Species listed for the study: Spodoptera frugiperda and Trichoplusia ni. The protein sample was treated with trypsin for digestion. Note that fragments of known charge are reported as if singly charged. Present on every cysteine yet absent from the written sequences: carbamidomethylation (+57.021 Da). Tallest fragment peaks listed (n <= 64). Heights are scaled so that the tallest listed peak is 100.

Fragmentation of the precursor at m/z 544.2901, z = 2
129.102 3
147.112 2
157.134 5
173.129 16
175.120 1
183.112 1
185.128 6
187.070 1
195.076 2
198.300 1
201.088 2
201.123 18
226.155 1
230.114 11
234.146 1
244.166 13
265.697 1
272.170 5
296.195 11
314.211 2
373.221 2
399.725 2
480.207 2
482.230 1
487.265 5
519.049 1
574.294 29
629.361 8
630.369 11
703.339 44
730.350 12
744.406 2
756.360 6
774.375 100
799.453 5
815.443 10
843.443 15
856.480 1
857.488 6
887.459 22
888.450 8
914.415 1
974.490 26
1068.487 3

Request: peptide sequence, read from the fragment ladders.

A precursor at m/z 544.2901 with charge 2+ means a neutral mass of 1086.566 Da.

The y ladder begins at 19.018 (water plus a proton) and is read from the C-terminus:
y1 175.120: +156.102 = R
y2 272.170: +97.050 = P
y3 373.221: +101.051 = T
y4 487.265: +114.044 = N
y5 574.294: +87.029 = S
y6 703.339: +129.045 = E
y7 774.375: +71.036 = A
y8 887.459: +113.084 = L/I
y9 974.490: +87.031 = S
Subtract the last y ion from the whole peptide (MH+): 113.08 = L/I

With a proton (1.007) as the starting point, the b ladder from the N-terminus reads:
b2 201.123: +200.116 = a gap that fits L/I + S, or T + V (order open)
b3 314.211: +113.088 = L/I

The matching sequence is LSIAESNTPR, which has a calculated mass of 1086.567 Da. These steps cannot tell L from I.

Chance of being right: 99%
Matched peaks: 157.134 internal-IA-CO, 173.129 a2, 175.120 y1, 183.112 b2-H2O, 185.128 internal-IA, 201.088 internal-AE, 201.123 b2, 272.170 y2, 296.195 b3-H2O, 314.211 b3, 373.221 y3, 487.265 y4, 574.294 y5, 703.339 y6, 756.360 y7-H2O, 774.375 y7, 887.459 y8, 974.490 y9